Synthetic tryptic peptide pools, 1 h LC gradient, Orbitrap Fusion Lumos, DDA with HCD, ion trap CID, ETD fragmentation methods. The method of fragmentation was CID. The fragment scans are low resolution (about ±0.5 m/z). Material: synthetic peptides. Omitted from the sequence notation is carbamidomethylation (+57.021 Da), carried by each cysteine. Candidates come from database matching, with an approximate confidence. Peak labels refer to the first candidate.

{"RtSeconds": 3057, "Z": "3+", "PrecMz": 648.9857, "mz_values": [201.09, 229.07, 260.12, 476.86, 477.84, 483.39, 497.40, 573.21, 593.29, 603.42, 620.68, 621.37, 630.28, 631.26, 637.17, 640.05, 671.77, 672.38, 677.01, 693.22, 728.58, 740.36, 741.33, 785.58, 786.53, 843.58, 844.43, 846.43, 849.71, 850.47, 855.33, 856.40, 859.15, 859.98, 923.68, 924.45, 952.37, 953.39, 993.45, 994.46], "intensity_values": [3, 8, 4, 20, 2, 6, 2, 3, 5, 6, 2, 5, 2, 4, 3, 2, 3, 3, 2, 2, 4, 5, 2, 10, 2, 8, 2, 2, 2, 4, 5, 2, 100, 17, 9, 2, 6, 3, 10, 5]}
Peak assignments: 859.15 y14^2; 476.86 y8^2; 785.58 y13^2; 993.45 b8; 923.68 y15^2; 229.07 b2; 843.58 b14^2; 952.37 y8; 855.33 y7; 593.29 y5; 740.36 y6; 994.46 b8 M+1; 260.12 y2; 728.58 y12^2; 953.39 y8 M+1; 201.09 a2; 671.77 y11^2; 741.33 y6 M+1; 846.43 b7; 856.40 y7 M+1
Hits:
1. VEFNLKDFPDFSMDLK: almost certain, 99%
PTMs: none
Formula: C90H133N19O27S
Monoisotopic mass: 1943.9339 Da
Cleavages seen: 11 of 15
Residues the ladder does not order: K6-D7, S12-D14, L15-K16